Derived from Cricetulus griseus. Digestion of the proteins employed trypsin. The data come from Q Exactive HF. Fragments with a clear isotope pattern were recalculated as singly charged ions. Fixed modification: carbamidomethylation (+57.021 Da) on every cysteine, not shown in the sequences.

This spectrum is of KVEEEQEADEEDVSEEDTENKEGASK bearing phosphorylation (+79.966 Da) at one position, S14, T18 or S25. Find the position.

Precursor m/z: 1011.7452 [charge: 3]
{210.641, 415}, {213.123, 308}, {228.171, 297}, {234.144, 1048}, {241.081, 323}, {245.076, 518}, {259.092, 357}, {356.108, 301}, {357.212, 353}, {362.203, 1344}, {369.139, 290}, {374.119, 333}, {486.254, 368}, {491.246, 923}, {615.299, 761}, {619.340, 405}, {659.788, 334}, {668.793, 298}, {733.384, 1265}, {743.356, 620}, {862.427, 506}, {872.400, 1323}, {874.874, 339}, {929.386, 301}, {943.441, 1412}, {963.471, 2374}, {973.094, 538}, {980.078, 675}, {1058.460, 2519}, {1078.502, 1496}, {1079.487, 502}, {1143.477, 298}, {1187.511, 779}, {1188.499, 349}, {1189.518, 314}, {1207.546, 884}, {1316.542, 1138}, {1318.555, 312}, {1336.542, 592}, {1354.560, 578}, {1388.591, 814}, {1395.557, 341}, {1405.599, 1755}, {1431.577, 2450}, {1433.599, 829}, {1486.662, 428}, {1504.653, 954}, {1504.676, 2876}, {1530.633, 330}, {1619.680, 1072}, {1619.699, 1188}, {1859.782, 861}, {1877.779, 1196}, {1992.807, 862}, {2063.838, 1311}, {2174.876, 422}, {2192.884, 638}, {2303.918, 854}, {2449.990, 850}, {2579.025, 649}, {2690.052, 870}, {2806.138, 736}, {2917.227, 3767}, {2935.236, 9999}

Take y(9) at 963.471, y(10) at 1078.502 and y(11) at 1207.546: this evidence fits S14 and not T18. ion(s): y(4) at 362.203, y(9) at 963.471 and y(10) at 1078.502 | fits: S14 | does not fit: S25. The position is S14, as in KVEEEQEADEEDVS[Phospho]EEDTENKEGASK.

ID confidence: probable
Annotation: 234.14 -> y(2), 362.20 -> y(4), 491.25 -> y(5), 619.34 -> y(6), 733.38 -> y(7), 862.43 -> y(8), 963.47 -> y(9), 1078.50 -> y(10), 1207.55 -> y(11), 668.79 -> y(12)²⁺, 228.17 -> b(2), 357.21 -> b(3), 486.25 -> b(4), 615.30 -> b(5), 743.36 -> b(6), 872.40 -> b(7), 943.44 -> b(8), 1058.46 -> b(9), 1187.51 -> b(10), 1316.54 -> b(11), 1431.58 -> b(12), 1530.63 -> b(13), 659.79 -> y(12)-H2O²⁺, 1405.60 -> y(13)-H3PO4, 1504.68 -> y(14)-H3PO4, 1619.70 -> y(15)-H3PO4, 874.87 -> y(16)-H3PO4²⁺, 1877.78 -> y(17)-H3PO4, 1992.81 -> y(18)-H3PO4, 2063.84 -> y(19)-H3PO4, 2192.88 -> y(20)-H3PO4, 2449.99 -> y(22)-H3PO4, 2579.03 -> y(23)-H3PO4, 929.39 -> b(16)-H3PO4²⁺, 241.08 -> int(EE-H2O), 245.08 -> int(DE), 259.09 -> int(EE), 356.11 -> int(DEE-H2O), 374.12 -> int(DEE)